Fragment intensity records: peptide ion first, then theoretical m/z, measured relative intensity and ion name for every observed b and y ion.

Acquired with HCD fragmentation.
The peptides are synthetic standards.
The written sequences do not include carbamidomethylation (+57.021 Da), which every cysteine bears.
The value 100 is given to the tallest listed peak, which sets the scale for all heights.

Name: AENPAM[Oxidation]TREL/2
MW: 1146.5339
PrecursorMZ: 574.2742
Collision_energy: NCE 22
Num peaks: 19
132.102 1 y1
201.087 33 b2
261.145 2 y2
315.130 42 b3
412.183 2 b4
417.213 35 y7^2
444.206 1 b8^2
474.234 100 y8^2
483.220 3 b5
508.727 11 b9^2
518.293 12 y4
538.756 5 y9^2
630.255 7 b6
665.329 9 y5
731.303 1 b7
736.366 7 y6
833.419 97 y7
887.404 5 b8
947.461 29 y8

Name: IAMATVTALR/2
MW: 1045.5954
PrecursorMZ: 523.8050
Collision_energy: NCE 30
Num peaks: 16
175.119 11 y1
185.128 75 b2
288.203 3 y2
316.169 22 b3
330.706 2 y6^2
387.206 6 b4
431.744 5 y8^2
460.288 37 y4
488.254 2 b5
559.356 33 y5
587.322 1 b6
660.404 85 y6
688.370 2 b7
731.441 83 y7
862.482 100 y8
933.519 48 y9

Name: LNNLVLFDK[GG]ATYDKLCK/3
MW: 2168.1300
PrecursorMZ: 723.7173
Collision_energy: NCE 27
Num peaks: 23
147.113 7 y1
228.134 38 b2
307.143 10 y2
342.177 42 b3
420.228 5 y3
455.261 15 b4
548.323 9 y4
554.330 5 b5
620.821 10 y9^2
663.349 6 y5
678.335 17 y10^2
751.869 42 y11^2
808.411 84 y12^2
826.413 9 y6
857.945 100 y13^2
914.487 28 y14^2
927.460 15 y7
971.509 53 y15^2
998.498 13 y8
1012.019 5 b16^2
1028.530 23 y16^2
1240.635 4 y9
1502.731 5 y11

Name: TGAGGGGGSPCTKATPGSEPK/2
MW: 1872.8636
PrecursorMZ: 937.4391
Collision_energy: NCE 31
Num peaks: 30
147.113 12 y1
159.076 8 b2
244.166 100 y2
373.208 8 y3
517.262 7 y5
602.253 12 b9
614.314 95 y6
636.816 15 y12^2
680.332 7 y13^2
708.843 8 y14^2
715.362 26 y7
737.354 15 y15^2
765.865 19 y16^2
786.399 16 y8
794.375 27 y17^2
815.860 12 b19^2
822.886 33 y18^2
858.404 21 y19^2
886.915 20 y20^2
914.494 7 y9
1015.542 10 y10
1088.479 11 b13
1159.516 10 b14
1260.564 42 b15
1272.625 76 y12
1359.657 13 y13
1416.679 11 y14
1473.700 8 y15
1530.722 11 y16
1630.713 31 b19

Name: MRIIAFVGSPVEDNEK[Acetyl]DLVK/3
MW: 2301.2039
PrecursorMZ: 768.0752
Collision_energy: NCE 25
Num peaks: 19
147.113 20 y1
416.249 5 b7^2
444.760 5 b8^2
474.292 4 y4
488.276 8 b9^2
585.354 6 b5
644.398 7 y5
664.341 100 y11^2
707.857 7 y12^2
732.423 27 b6
831.491 26 b7
887.483 6 y7
888.512 22 b8
975.544 75 b9
1002.510 24 y8
1131.553 45 y9
1171.666 8 b11
1230.621 14 y10
1327.674 24 y11

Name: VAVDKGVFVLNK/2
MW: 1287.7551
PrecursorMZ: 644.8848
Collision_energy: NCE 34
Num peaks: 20
147.113 33 y1
171.113 100 b2
261.156 67 y2
270.181 11 b3
374.240 33 y3
385.208 7 b4
452.784 16 y8^2
473.308 18 y4
510.298 13 y9^2
513.303 10 b5
559.832 23 y10^2
570.325 21 b6
595.351 30 y11^2
620.377 26 y5
669.393 21 b7
776.466 46 y7
816.461 38 b8
904.561 21 y8
1019.588 31 y9
1118.657 18 y10